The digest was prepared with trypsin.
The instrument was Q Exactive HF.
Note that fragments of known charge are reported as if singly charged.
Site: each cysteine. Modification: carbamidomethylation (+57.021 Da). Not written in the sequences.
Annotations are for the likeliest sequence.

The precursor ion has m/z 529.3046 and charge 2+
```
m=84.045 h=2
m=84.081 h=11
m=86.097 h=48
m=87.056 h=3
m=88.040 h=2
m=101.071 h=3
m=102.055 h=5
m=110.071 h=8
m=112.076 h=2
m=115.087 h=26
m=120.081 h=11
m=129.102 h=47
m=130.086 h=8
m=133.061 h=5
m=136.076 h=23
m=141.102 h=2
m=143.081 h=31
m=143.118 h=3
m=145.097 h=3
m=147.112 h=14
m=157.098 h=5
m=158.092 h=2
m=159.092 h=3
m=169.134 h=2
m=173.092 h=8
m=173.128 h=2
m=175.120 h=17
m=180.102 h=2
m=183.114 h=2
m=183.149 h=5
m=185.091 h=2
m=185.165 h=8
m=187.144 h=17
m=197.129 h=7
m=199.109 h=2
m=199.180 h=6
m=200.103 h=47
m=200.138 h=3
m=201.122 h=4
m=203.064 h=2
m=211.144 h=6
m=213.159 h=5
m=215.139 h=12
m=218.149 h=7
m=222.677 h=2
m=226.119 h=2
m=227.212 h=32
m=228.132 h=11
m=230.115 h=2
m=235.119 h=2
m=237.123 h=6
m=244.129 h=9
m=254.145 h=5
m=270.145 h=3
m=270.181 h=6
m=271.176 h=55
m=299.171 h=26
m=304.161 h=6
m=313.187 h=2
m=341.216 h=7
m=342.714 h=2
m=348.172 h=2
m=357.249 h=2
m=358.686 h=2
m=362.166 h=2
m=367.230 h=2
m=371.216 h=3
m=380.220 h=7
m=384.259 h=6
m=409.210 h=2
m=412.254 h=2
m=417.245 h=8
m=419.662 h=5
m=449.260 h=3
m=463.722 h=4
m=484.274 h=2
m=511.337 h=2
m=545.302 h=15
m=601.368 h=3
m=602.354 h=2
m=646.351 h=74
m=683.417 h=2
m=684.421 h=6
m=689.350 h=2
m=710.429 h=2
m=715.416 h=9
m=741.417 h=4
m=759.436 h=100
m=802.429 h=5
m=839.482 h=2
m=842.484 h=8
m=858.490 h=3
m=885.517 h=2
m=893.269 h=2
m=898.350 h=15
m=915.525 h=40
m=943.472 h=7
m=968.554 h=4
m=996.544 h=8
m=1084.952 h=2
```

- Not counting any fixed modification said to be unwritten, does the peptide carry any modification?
  The answer is no.

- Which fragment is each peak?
  y6 759.436; y5 646.351; a4 271.176; L/I immonium 86.097; int(GV-CO) 129.102; b3 200.103; y8 915.525; b2 143.081; a2 115.087; b4 299.171; int(LT-CO) 187.144; y1 175.120; y4 545.302; int(LT) 215.139; int(AGV) 228.132; int(VL-CO) 185.165; y3 417.245; int(LT-H2O) 197.129; y6^2 380.220; int(AGVL) 341.216; int(GVL) 270.181; y2 304.161; a5 384.259; E immonium 102.055; int(GV) 157.098; int(VL) 213.159; y6-H2O 741.417; y9-H2O 968.554; y8-H2O^2 449.260; y6-H2O^2 371.216; Q immonium 101.071; y1-NH3 158.092; int(TQ) 230.115; E-H2O immonium 84.045; b5 412.254

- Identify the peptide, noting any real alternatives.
  AAGVLTQIER 0.99

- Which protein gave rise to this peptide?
  Methylcrotonoyl-CoA carboxylase beta chain, mitochondrial (MCCB, Q9LDD8), residues 502 to 511 (shared; other genes: 2).

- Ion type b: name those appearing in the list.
  b2, b3, b4 and b5.

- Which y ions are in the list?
  y1, y2, y3, y4, y5, y6 and y8.